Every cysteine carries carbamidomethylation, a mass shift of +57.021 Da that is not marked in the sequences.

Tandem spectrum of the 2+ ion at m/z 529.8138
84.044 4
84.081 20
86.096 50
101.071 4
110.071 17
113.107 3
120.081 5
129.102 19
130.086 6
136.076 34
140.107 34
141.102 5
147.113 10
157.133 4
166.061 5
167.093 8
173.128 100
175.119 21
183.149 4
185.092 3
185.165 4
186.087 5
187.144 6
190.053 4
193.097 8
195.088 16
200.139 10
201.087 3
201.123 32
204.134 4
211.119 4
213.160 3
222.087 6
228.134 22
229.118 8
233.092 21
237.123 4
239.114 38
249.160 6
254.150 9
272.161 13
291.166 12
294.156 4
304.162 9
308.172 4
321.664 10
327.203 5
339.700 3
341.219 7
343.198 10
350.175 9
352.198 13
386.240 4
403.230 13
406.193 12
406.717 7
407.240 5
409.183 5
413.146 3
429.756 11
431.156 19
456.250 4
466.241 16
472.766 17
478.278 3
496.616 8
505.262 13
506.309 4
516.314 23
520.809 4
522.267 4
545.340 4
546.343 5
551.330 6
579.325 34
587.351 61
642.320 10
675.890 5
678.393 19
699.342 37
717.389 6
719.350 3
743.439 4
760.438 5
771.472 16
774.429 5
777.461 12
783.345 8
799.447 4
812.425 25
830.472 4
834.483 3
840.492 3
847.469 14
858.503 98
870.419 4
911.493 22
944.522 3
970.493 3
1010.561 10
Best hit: SISK[+56.0262]ALVER - 90%
PTMs: propionylation on K4
Formula: C46H83N13O15
Calculated monoisotopic mass: 1057.6132 Da
Error: -0.1 ppm
Bond coverage: 7 of 8
Organism: Homo sapiens
Precursor neutral mass: 1057.613 Da
Order not shown by the fragments: S1-I2
Peak annotations:
m/z 84.04: immonium E-H2O
m/z 86.10: immonium L/I
m/z 173.13: a2
m/z 175.12: y1
m/z 201.12: b2
m/z 272.16: b5^2
m/z 304.16: y2
m/z 343.20: internal SK[+56.0262]A
m/z 386.24: y6^2
m/z 403.23: y3
m/z 429.76: y7^2
m/z 516.31: y4
m/z 520.81: p-H2O^2
m/z 587.35: y5
m/z 771.47: y6
m/z 840.49: y7-H2O
m/z 858.50: y7

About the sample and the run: The study covers Escherichia coli and Homo sapiens. Sample details: strain: A549; material: cells; treatment: no fixation; dose: 1 mM labeling reagent; time: 30 min labeling; medium: Ham's F-12K with 10% FBS. The enzyme used for digestion was trypsin. The spectra come from Orbitrap Eclipse, and fragmentation was by HCD.